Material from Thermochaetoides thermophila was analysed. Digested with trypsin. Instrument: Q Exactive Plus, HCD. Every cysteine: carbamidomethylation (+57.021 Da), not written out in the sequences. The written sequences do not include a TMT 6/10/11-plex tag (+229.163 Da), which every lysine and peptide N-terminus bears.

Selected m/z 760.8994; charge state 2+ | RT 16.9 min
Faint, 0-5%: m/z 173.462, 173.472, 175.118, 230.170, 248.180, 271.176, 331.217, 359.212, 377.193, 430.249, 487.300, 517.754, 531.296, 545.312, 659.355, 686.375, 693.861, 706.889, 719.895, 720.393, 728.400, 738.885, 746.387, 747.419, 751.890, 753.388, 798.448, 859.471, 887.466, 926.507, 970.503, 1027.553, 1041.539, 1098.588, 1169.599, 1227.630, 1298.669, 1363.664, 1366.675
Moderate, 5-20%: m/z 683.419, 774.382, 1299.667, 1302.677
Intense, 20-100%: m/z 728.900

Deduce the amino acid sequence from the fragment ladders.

The precursor's neutral mass is 1519.784 Da, given m/z 760.8994 and charge 2+.

y ions read from the C-terminal end; the starting point is water plus a proton (19.018):
y1 175.118: +156.100 = R
y? 487.300: +312.182 = residues not identified by this step
y? 747.419: +260.119 = a gap consistent with L/I + M(+15.99), or P + Y
Remainder from the last y ion to MH+: 773.37 = residues not identified by this step

Starting from a proton (1.007), the b series reads from the N-terminus:
b1 359.212: +358.205 = E with the terminal +229.16
b2 430.249: +71.037 = A
b3 531.296: +101.047 = T
b4 659.355: +128.059 = Q
b5 774.382: +115.027 = D
b6 887.466: +113.084 = L/I

Across the two ladders, b 887.466 to the complement of y 487.300: 147.03 = M(+15.99)

Sequence with mass gaps: EATQDLM[Oxidation](312.182 Da)R. Read L as L or I.

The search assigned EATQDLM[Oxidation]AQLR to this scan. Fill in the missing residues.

Gap 312.182 -> AQL (312.180)
Its calculated mass is 1519.787 Da, and the precursor gives 1519.784.

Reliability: secure
Peaks accounted for: prec-CH4SO²⁺ (728.900); b5 (774.382); y6-CH4SO (683.419); intact tag (230.170); b1 (359.212); y1 (175.118); y10-CH4SO (1098.588); b6 (887.466); prec-H2O²⁺ (751.890); y6 (747.419); b2 (430.249); a6 (859.471); a1 (331.217); y9-CH4SO (1027.553); b7-CH4SO (970.503); a5 (746.387); b8-CH4SO (1041.539); b3 (531.296); y8-CH4SO (926.507); b4 (659.355); b9-CH4SO (1169.599); y4 (487.300); y2-NH3 (271.176); y7-CH4SO (798.448)